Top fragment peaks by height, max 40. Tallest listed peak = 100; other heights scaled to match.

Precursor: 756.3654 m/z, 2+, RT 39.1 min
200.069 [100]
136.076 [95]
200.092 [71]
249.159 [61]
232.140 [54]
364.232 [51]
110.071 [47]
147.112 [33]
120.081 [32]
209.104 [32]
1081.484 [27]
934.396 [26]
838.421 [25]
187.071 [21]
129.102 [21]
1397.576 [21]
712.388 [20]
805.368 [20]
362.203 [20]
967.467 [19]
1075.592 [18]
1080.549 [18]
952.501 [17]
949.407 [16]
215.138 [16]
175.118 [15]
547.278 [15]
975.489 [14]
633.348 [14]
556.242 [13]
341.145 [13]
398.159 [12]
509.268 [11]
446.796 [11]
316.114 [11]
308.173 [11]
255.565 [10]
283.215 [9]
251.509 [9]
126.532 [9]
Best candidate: ADSGTLESLEFSQK (99%)
Formula: C64H102N16O26 | Theoretical neutral mass: 1510.7151 Da | Matched intensity: 19% | Measured neutral mass: 1510.716 Da
Marked peaks: 147.112 is y1, 120.081 is imm. F, 838.421 is y7, 187.071 is b2, 129.102 is y1-H2O, 362.203 is y3, 967.467 is y8, 1080.549 is y9, 509.268 is y4

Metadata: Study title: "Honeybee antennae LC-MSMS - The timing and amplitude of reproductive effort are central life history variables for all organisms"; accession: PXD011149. The sample comes from Apis mellifera. The peptides result from digestion with trypsin. Instrument for these spectra: Q Exactive.